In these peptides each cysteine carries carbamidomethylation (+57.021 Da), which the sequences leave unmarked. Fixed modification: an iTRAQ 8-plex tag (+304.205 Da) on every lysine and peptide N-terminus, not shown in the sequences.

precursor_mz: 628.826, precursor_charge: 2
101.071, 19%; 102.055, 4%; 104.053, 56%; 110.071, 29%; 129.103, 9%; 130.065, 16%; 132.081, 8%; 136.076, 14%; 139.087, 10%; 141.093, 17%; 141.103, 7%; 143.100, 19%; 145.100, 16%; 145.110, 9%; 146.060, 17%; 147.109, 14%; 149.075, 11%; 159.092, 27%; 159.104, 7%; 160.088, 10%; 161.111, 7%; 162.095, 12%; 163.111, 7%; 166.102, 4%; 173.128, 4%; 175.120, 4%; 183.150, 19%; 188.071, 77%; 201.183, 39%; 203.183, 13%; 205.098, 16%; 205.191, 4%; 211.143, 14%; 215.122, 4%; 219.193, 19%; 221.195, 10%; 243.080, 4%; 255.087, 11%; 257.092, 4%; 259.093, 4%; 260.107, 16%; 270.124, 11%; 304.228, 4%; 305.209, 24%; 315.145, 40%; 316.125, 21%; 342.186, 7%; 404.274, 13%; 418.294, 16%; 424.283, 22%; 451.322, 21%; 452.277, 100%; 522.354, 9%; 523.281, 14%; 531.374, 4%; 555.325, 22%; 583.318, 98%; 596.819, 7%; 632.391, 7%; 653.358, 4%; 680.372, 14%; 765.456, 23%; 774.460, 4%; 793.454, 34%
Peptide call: FMPIMQW
Assignment confidence: 95%
Modified residues: only the fixed ones | Elemental formula: C53[13C]7H89N12[15N]O12S2 | Share of listed intensity explained: 46% | Source protein: Ubiquitin-like modifier-activating enzyme 1 (UBA1, P22314) | Taxon: Homo sapiens | Termini: one end was not made by the enzyme
Fragment annotation:
mz,ion
205.098,y1
452.277,b1
583.318,b2
680.372,b3
793.454,b4
315.145,y2-H2O
316.125,y2-NH3
424.283,a1
555.325,a2
765.456,a4
342.186,MPI internal
101.071,imm. Q
104.053,imm. M
159.092,imm. W
305.209,cleaved tag

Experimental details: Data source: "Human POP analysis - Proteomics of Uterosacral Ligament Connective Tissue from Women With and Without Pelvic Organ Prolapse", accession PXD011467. The sample originates from Homo sapiens. The sample: material: uterosacral ligament connective tissue. The proteins underwent trypsin digestion. These spectra were measured on Q Exactive.